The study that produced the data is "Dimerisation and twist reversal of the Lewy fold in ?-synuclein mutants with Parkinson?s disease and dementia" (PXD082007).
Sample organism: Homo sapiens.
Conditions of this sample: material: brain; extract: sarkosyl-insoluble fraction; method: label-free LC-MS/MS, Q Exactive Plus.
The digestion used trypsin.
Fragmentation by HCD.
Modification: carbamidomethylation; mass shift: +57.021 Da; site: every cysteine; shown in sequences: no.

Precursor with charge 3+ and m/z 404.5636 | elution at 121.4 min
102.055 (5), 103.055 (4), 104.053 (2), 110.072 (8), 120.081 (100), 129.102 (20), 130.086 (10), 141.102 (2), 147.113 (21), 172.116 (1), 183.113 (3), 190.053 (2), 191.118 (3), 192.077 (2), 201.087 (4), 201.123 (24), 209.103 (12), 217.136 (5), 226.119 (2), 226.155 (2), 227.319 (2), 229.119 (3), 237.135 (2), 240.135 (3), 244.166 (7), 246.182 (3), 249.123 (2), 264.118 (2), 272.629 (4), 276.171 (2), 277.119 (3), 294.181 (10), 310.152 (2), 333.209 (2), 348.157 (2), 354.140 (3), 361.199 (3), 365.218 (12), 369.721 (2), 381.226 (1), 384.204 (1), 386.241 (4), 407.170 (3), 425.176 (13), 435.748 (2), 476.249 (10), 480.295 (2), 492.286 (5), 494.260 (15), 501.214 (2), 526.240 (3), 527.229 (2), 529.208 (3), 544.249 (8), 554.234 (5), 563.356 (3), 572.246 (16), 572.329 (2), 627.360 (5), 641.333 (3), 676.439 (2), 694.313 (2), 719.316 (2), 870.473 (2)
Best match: DLIDKFVHPK, 99%
Mods: none | Elemental formula: C57H90N14O15 | Error: -1.7 ppm | Bonds covered: 7 of 9 | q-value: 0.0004 | From protein: Phenylalanine--tRNA ligase, mitochondrial (FARS2, O95363) | Taxon: Homo sapiens | Termini: one end was not made by the enzyme | Residues the ladder does not order: D1-L2, D4-K5
Peak assignments:
110.072,imm H
120.081,imm F
129.102,y1-18
130.086,y1-17
147.113,y1
191.118,y3^2+
201.123,a2
226.155,y2-18
229.119,b2
237.135,int(VH)
244.166,y2
276.171,int(KF)
369.721,y6-17^2+
381.226,y3
384.204,int(FVH)
435.748,y7^2+
476.249,b8-17^2+
480.295,y4
492.286,y8^2+
627.360,y5
870.473,y7